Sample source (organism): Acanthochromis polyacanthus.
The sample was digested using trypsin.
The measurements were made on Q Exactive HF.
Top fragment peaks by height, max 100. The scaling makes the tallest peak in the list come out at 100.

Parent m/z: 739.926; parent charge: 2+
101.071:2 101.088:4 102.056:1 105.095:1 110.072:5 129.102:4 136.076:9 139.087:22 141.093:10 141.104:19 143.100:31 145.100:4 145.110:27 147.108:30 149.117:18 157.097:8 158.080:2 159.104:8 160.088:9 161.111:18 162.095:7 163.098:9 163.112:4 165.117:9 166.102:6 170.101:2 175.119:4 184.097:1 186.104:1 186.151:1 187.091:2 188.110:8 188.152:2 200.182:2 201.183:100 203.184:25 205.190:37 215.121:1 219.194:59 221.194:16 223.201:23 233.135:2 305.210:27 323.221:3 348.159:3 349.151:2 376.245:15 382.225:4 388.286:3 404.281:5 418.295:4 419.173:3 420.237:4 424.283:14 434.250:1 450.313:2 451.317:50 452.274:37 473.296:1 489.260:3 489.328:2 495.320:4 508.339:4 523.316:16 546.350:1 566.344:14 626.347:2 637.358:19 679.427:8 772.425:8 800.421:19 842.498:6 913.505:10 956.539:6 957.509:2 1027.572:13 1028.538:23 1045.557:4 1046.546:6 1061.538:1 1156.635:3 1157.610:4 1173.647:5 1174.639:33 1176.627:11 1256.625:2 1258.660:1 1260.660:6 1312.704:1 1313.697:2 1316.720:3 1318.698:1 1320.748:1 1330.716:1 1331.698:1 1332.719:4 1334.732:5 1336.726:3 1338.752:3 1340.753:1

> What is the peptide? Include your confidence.
  (+304.21)-FANYIDK(+304.21) (very high, 99%)

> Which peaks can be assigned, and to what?
451.32,y1
566.34,y2
679.43,y3
842.50,y4
956.54,y5
1027.57,y6
452.27,b1
523.32,b2
637.36,b3
800.42,b4
913.51,b5
1028.54,b6
424.28,a1
495.32,a2
772.43,a4
349.15,internal-ANY
136.08,Y immonium
305.21,tag ion

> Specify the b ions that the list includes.
b1, b2, b3, b4, b5 and b6.

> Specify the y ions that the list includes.
y1, y2, y3, y4, y5 and y6.

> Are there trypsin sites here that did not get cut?
Zero missed sites.

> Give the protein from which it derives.
Vimentin like (A0A3Q1F4H9), residues 104 to 110.